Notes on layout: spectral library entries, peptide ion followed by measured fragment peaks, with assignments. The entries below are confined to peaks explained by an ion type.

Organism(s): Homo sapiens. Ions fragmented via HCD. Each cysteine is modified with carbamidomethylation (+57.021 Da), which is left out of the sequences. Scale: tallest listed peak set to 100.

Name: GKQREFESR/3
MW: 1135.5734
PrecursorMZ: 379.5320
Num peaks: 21
120.081 2 imm F
158.093 1 y1-NH3+
169.098 6 b2-NH3+
175.120 7 y1+
186.124 6 b2+
235.644 1 b4++
245.125 2 y2-NH3+
262.151 29 y2+
360.524 7 y8+++
373.185 2 y3-H2O+
373.528 5 precursor-H2O+++
373.858 7 precursor-NH3+++
391.192 12 y3+
412.206 10 y6++
438.219 1 b7++
467.232 21 y7-H2O++
467.727 30 y7-NH3++
476.236 100 y7++
538.263 5 y4+
649.289 1 y5-H2O+
667.306 7 y5+
Estimated confidence: firm, 99%